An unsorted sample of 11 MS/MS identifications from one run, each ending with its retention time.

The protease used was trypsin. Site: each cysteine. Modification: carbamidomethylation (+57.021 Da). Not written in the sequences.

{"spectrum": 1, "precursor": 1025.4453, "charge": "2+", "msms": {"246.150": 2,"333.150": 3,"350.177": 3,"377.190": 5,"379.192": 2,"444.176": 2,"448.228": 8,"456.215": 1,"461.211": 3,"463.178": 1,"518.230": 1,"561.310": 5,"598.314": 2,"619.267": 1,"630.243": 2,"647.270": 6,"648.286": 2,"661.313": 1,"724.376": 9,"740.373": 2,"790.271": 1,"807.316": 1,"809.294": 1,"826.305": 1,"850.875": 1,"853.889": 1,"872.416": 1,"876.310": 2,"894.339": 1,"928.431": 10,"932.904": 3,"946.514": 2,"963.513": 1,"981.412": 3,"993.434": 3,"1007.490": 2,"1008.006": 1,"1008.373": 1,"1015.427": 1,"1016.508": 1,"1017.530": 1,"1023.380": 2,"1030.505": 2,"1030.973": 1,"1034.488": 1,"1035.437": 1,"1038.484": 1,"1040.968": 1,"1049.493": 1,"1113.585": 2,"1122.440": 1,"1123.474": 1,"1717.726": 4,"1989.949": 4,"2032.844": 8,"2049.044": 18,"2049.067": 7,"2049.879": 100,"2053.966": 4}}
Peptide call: ANFQGECSEVGM[+15.9949]YLAMAR
Estimated probability: 0.99
Peaks accounted for:
m/z 246.15: y2
m/z 377.19: y3
m/z 448.23: y4
m/z 561.31: y5
m/z 724.38: y6
m/z 928.43: y8
m/z 1717.73: y15
m/z 932.90: y16^2
m/z 333.15: b3
m/z 461.21: b4
m/z 518.23: b5
m/z 647.27: b6
m/z 807.32: b7
m/z 894.34: b8
m/z 1023.38: b9
m/z 1122.44: b10
m/z 981.41: y17-17^2
m/z 444.18: b4-17
m/z 630.24: b6-17
m/z 790.27: b7-17
m/z 876.31: b8-18
m/z 993.43: p-64^2
m/z 2049.88: p
Elution time: 60.0 minutes

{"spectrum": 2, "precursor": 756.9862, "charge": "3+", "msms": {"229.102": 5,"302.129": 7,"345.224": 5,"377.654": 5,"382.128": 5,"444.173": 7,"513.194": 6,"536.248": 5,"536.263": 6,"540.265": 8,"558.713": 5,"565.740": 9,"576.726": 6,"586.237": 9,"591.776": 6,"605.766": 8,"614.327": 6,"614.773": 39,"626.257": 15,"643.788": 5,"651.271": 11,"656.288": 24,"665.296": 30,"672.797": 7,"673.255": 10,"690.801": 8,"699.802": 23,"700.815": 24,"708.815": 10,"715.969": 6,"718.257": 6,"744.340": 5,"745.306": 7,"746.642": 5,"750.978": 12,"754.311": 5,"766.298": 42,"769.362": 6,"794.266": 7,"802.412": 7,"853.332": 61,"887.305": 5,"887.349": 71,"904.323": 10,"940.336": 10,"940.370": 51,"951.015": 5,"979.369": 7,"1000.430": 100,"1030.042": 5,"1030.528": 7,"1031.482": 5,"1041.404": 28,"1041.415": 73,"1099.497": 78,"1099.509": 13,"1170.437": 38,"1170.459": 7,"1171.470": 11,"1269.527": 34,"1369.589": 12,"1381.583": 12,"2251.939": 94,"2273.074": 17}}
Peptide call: DHEGFSVDIVETSSDDCQTK
Estimated probability: 0.99
Peaks accounted for:
m/z 536.25: y4
m/z 651.27: y5
m/z 766.30: y6
m/z 853.33: y7
m/z 940.37: y8
m/z 1041.42: y9
m/z 1170.46: y10
m/z 1269.53: y11
m/z 586.24: b5
m/z 673.26: b6
m/z 887.35: b8
m/z 444.17: b8^2
m/z 1000.43: b9
m/z 1099.51: b10
m/z 614.77: b11^2
m/z 665.30: b12^2
m/z 708.82: b13^2
m/z 576.73: y10-18^2
m/z 626.26: y11-18^2
m/z 754.31: b7-18
m/z 377.65: b7-18^2
m/z 605.77: b11-18^2
m/z 656.29: b12-18^2
m/z 699.80: b13-18^2
m/z 750.98: p-18^3
Elution time: 42.6 minutes

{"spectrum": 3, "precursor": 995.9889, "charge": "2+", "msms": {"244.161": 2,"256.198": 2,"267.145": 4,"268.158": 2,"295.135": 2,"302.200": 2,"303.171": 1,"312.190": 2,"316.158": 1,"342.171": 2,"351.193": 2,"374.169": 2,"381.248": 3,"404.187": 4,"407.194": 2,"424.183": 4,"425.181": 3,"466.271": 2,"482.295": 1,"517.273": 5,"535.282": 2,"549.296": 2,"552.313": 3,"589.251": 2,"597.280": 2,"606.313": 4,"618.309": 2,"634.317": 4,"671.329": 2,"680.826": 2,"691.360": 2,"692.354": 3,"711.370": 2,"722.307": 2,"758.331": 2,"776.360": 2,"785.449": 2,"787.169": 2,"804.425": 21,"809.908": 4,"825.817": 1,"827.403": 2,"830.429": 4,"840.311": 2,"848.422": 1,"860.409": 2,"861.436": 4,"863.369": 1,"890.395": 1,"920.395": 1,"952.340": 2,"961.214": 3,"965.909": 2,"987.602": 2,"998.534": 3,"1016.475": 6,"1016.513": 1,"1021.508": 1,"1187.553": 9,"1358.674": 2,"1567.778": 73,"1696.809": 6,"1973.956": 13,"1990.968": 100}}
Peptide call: FFEPLGIGNPDWTLCPK
Estimated probability: 0.99
Peaks accounted for:
m/z 244.16: y2
m/z 404.19: y3
m/z 517.27: y4
m/z 618.31: y5
m/z 1016.48: y8
m/z 1567.78: y14
m/z 1696.81: y15
m/z 295.14: b2
m/z 424.18: b3
m/z 634.32: b5
m/z 804.43: b7
m/z 861.44: b8
m/z 1187.55: b11
m/z 267.15: a2
m/z 342.17: int. GIGN
m/z 374.17: int. FEP
m/z 381.25: int. PLGI
Elution time: 81.8 minutes

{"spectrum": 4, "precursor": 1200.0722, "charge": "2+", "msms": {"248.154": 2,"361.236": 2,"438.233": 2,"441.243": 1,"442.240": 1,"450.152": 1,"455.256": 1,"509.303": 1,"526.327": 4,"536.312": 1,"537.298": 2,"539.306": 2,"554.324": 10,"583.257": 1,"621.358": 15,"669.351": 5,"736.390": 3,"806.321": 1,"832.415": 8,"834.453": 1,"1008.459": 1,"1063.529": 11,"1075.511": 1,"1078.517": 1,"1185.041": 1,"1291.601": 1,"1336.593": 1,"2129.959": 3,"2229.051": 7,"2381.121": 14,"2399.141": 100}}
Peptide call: GIVNGIDYNEFNPETDPYITK
Estimated probability: 0.99
Peaks accounted for:
m/z 361.24: y3
m/z 621.36: y5
m/z 736.39: y6
m/z 1063.53: y9
m/z 1008.46: y17^2
m/z 2129.96: y18
m/z 2229.05: y19
m/z 441.24: b5
m/z 554.32: b6
m/z 669.35: b7
m/z 832.42: b8
m/z 1075.51: b10
m/z 1336.59: b12
m/z 536.31: b6-18
m/z 537.30: b6-17
m/z 2399.14: p
Elution time: 67.9 minutes

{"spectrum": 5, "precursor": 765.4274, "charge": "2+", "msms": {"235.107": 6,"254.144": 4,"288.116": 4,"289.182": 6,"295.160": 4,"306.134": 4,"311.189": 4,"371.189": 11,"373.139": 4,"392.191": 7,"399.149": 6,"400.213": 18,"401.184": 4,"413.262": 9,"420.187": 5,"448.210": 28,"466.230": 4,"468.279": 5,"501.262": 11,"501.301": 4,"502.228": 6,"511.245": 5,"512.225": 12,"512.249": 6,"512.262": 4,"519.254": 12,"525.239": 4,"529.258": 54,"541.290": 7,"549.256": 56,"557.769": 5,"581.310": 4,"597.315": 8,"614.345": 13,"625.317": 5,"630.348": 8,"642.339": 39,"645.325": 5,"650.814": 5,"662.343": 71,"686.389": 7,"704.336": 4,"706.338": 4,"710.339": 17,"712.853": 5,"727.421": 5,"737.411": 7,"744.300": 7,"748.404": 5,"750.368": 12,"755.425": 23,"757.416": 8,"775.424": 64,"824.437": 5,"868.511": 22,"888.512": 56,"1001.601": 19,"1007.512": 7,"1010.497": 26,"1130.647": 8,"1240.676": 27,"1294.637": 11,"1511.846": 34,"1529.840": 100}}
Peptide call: TGLQEILILTGESR
Estimated probability: 0.99
Peaks accounted for:
m/z 448.21: y4
m/z 549.26: y5
m/z 662.34: y6
m/z 775.42: y7
m/z 888.51: y8
m/z 1001.60: y9
m/z 501.30: y9^2
m/z 1130.65: y10
m/z 686.39: y12^2
m/z 400.21: b4
m/z 529.26: b5
m/z 642.34: b6
m/z 755.43: b7
m/z 868.51: b8
m/z 645.33: y6-17
m/z 757.42: y7-18
m/z 1240.68: y11-18
m/z 254.14: b3-18
m/z 511.25: b5-18
m/z 512.23: b5-17
m/z 625.32: b6-17
m/z 737.41: b7-18
m/z 501.26: a5
m/z 614.35: a6
m/z 1529.84: p
m/z 288.12: int. TGE
m/z 371.19: int. LQE
Elution time: 72.5 minutes

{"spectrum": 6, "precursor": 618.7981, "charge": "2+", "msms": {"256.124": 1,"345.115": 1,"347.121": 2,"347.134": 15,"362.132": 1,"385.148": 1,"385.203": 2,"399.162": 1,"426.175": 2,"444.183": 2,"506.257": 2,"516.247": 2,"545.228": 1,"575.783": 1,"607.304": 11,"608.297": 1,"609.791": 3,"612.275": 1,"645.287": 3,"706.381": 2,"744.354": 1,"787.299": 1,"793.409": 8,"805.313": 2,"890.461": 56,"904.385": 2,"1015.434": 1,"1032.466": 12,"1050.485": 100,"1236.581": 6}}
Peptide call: SVCPSVTMEVK
Estimated probability: 0.99
Peaks accounted for:
m/z 506.26: y4
m/z 607.30: y5
m/z 706.38: y6
m/z 793.41: y7
m/z 890.46: y8
m/z 1050.49: y9
m/z 347.13: b3
m/z 444.18: b4
m/z 1032.47: y9-18
m/z 426.18: b4-18
m/z 612.28: b6-18
m/z 609.79: p-18^2
m/z 1236.58: p
m/z 362.13: int. TME
m/z 385.20: int. PSVT
m/z 516.25: int. PSVTM
m/z 645.29: int. PSVTME
Elution time: 26.6 minutes

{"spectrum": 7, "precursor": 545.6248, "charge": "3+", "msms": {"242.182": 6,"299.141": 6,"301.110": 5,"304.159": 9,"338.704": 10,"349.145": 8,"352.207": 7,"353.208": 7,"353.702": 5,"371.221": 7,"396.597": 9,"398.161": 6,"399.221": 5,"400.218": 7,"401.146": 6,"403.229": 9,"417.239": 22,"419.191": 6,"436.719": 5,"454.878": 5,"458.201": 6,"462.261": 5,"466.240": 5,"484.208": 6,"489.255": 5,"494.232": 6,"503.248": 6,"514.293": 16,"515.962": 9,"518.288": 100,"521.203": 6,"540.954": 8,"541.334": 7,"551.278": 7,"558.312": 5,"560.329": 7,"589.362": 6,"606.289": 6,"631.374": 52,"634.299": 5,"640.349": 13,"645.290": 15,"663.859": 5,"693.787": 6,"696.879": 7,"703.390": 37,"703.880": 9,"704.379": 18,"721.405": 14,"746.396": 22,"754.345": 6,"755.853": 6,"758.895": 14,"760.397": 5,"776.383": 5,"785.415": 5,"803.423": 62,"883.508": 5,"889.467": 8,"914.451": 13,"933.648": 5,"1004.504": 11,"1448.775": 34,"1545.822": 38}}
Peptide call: LKEIGYQGDITIER
Estimated probability: 0.99
Peaks accounted for:
m/z 304.16: y2
m/z 417.24: y3
m/z 518.29: y4
m/z 631.37: y5
m/z 746.40: y6
m/z 803.42: y7
m/z 466.24: y8^2
m/z 242.18: b2
m/z 371.22: b3
m/z 541.33: b5
m/z 704.38: b6
m/z 889.47: b8
m/z 1004.50: b9
m/z 400.22: y3-17
m/z 785.42: y7-18
m/z 914.45: y8-17
m/z 353.21: b3-18
m/z 436.72: b8-17^2
m/z 494.23: b9-17^2
m/z 301.11: int. QGD
m/z 349.15: int. GYQ
Elution time: 34.6 minutes

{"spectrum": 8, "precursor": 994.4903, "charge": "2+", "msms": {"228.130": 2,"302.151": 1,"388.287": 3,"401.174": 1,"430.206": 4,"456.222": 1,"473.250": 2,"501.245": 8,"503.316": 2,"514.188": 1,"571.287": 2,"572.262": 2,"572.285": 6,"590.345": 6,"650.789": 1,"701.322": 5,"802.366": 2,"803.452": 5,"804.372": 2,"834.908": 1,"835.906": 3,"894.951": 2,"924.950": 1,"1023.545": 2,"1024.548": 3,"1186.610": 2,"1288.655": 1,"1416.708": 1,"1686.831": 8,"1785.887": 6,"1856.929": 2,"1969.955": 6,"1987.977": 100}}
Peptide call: MAVQAAETYGYNVSDKLK
Estimated probability: 0.99
Peaks accounted for:
m/z 388.29: y3
m/z 503.32: y4
m/z 590.35: y5
m/z 803.45: y7
m/z 1023.55: y9
m/z 1186.61: y10
m/z 1416.71: y12
m/z 1686.83: y15
m/z 1785.89: y16
m/z 1856.93: y17
m/z 302.15: b3
m/z 430.21: b4
m/z 501.25: b5
m/z 572.29: b6
m/z 701.32: b7
m/z 802.37: b8
m/z 834.91: y15-18^2
m/z 473.25: a5
Elution time: 41.7 minutes

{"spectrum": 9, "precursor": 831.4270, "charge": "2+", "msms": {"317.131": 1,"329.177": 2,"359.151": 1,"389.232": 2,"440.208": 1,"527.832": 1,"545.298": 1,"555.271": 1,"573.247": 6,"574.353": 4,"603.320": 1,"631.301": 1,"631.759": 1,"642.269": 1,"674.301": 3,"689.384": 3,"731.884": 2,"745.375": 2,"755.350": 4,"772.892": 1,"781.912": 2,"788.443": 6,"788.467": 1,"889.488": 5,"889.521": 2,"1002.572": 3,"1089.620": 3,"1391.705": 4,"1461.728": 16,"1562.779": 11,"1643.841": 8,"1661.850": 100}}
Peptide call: VTAGEDSITVDGKEIK
Estimated probability: 0.99
Peaks accounted for:
m/z 389.23: y3
m/z 574.35: y5
m/z 689.38: y6
m/z 788.44: y7
m/z 889.49: y8
m/z 1002.57: y9
m/z 1089.62: y10
m/z 545.30: y10^2
m/z 1461.73: y14
m/z 1562.78: y15
m/z 329.18: b4
m/z 573.25: b6
m/z 772.89: y15-18^2
m/z 440.21: b5-18
m/z 642.27: b7-18
m/z 755.35: b8-18
m/z 1661.85: p
m/z 359.15: int. TAGE
Elution time: 24.9 minutes

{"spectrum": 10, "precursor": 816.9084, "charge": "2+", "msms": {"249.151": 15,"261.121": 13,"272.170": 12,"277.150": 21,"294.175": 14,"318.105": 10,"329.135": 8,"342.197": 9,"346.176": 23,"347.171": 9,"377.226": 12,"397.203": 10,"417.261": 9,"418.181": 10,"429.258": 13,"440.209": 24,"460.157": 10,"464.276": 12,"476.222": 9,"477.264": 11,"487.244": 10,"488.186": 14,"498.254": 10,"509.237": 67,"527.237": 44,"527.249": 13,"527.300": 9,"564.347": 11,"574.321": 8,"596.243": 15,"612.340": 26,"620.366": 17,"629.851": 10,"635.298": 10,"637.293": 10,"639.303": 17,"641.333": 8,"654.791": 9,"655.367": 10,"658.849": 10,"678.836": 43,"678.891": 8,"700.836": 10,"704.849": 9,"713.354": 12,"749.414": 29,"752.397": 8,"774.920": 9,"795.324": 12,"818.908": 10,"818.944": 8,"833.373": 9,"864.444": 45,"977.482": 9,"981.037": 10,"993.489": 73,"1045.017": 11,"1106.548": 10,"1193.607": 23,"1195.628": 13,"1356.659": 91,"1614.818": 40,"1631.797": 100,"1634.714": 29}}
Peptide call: YLYSIEDEGVAVFK
Estimated probability: 0.99
Peaks accounted for:
m/z 620.37: y6
m/z 749.41: y7
m/z 864.44: y8
m/z 993.49: y9
m/z 1193.61: y11
m/z 1356.66: y12
m/z 678.84: y12^2
m/z 277.15: b2
m/z 527.25: b4
m/z 509.24: b4-18
Elution time: 65.2 minutes

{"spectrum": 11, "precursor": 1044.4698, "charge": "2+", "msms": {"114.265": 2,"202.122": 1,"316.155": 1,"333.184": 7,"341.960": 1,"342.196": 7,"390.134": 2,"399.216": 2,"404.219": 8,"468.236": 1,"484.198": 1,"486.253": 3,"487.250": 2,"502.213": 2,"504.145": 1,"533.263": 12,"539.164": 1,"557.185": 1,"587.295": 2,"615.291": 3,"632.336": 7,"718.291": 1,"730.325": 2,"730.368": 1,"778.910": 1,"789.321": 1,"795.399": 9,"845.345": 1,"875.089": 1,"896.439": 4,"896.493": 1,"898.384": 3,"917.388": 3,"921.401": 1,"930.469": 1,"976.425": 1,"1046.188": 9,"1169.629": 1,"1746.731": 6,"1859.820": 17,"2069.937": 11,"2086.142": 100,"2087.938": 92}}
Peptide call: DLLGSEDDAEFTYVEAASR
Estimated probability: 0.99
Peaks accounted for:
m/z 333.18: y3
m/z 404.22: y4
m/z 533.26: y5
m/z 632.34: y6
m/z 795.40: y7
m/z 896.44: y8
m/z 1746.73: y16
m/z 1859.82: y17
m/z 342.20: b3
m/z 399.22: b4
m/z 486.25: b5
m/z 615.29: b6
m/z 730.33: b7
m/z 845.35: b8
m/z 316.16: y3-17
m/z 921.40: y17-18^2
m/z 468.24: b5-18
m/z 898.38: b9-18
m/z 587.30: a6
Elution time: 68.8 minutes